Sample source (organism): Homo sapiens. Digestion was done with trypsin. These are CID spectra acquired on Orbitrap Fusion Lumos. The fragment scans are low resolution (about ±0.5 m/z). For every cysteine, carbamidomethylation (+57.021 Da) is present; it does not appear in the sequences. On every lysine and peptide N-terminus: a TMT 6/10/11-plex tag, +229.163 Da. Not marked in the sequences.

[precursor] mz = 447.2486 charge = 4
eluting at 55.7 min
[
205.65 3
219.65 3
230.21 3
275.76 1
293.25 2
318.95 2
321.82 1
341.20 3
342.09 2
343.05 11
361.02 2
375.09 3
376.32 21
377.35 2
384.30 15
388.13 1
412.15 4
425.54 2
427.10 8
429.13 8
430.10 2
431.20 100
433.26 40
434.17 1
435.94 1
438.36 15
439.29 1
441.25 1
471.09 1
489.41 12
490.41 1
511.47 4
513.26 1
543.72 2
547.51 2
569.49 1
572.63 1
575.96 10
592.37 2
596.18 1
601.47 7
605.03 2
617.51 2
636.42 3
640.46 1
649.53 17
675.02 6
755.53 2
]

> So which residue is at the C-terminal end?
K, that is, lysine.

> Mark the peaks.
- 433.26: b9 3+
- 376.32: y1
- 649.53: b9 2+
- 384.30: b8 3+
- 438.36: b2
- 489.41: y2
- 575.96: b8 2+
- 601.47: y8 2+
- 675.02: y9 2+
- 511.47: b7 2+
- 636.42: y3
- 219.65: b2 2+
- 318.95: y3 2+
- 377.35: y1 isotope
- 490.41: y2 isotope
- 439.29: b2 isotope

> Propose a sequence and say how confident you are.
{"AHFGIHEEM(ox)LK": "almost certain, 99%"}

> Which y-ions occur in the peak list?
y1, y2, y3, y8 and y9.

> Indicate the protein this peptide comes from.
Protein arginine N-methyltransferase 1 (PRMT1, Q99873), residues 58 to 68 (other genes whose proteins hold it: 1).